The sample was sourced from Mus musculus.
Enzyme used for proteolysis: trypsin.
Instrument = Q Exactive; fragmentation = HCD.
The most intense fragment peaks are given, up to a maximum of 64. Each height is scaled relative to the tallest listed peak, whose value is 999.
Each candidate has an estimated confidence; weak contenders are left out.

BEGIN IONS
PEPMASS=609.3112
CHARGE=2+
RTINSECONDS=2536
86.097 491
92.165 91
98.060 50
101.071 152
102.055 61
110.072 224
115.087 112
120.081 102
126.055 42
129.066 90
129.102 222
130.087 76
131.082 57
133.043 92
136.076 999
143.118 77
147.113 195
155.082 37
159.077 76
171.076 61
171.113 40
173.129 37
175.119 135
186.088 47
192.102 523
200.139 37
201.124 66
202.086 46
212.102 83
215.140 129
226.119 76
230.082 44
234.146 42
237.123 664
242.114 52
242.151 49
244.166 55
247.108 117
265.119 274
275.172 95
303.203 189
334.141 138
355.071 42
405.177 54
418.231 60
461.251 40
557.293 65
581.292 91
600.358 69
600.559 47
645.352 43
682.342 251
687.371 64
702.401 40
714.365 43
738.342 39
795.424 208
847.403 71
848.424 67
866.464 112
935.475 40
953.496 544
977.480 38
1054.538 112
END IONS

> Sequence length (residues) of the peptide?
The peptide has 11 residues.

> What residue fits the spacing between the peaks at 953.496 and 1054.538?
The gap is 101.042, which matches threonine (T), residue mass 101.048.

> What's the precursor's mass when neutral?
Take the m/z, subtract 1.00728, multiply what remains by 2, and you get 1216.608 Da.

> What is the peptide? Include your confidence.
YTSALTYDGVK [99%]

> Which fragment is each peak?
86.10 imm L/I
129.10 y1-H2O
130.09 y1-NH3
131.08 int(SA-CO)
136.08 imm Y
147.11 y1
159.08 int(SA)
215.14 int(LT)
237.12 a2
247.11 b2-H2O
265.12 b2
303.20 y3
334.14 b3-H2O
405.18 b4-H2O
418.23 y4
581.29 y5
682.34 y6
795.42 y7
866.46 y8
953.50 y9
1054.54 y10

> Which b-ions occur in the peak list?
b2.

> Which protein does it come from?
Glutamate receptor 1 (Gria1, P23818), residues 288 to 298.